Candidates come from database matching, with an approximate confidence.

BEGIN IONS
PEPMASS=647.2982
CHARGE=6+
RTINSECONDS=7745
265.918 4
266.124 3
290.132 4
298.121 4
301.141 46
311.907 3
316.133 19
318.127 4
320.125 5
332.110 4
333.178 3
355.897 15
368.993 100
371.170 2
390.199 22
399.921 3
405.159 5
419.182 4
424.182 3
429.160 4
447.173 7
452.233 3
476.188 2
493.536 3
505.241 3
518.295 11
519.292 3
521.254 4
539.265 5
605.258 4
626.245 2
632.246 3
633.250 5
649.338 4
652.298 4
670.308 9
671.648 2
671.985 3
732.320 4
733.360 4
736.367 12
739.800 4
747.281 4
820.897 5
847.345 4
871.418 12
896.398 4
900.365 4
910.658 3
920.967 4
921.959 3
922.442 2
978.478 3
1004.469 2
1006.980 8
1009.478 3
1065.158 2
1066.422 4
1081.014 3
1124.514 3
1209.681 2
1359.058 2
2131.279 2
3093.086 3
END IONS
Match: QIPMSMWVDHQHNDFGDVTFNRVDLC(cam)SMKGEGK, probable, 90%
Modifications: carbamidomethylation on C26; Molecular formula: C166H252N48O52S4; Error: +0.6 ppm; Explained intensity: 38%; Bond coverage: 13 of 32; Residues whose order the peaks leave open: Q1-F15, F20-V23, E31-K33
Assignments: {"298.12": "internal PMS-18", "316.13": "internal PMS", "320.13": "internal DFG", "333.18": "y3", "390.20": "y4", "405.16": "internal SMW", "447.17": "internal PMSM", "452.23": "b4-18", "505.24": "y9^2", "518.30": "y5", "539.27": "b5-18", "633.25": "internal PMSMW", "649.34": "y6", "670.31": "b6-18", "671.65": "y18^3", "671.99": "y18^3 isotope", "732.32": "internal PMSMWV", "736.37": "y7", "820.90": "y14^2", "871.42": "y15^2", "896.40": "y8", "920.97": "y16^2", "978.48": "y17^2", "1006.98": "y18^2", "1009.48": "y9", "1124.51": "y10"}

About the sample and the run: Organisms in this study: Leishmania tarentolae and Trypanosoma cruzi cruzi. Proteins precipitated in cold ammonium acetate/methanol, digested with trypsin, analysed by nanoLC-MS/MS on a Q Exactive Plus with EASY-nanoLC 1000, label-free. Peptides were produced with trypsin as the protease.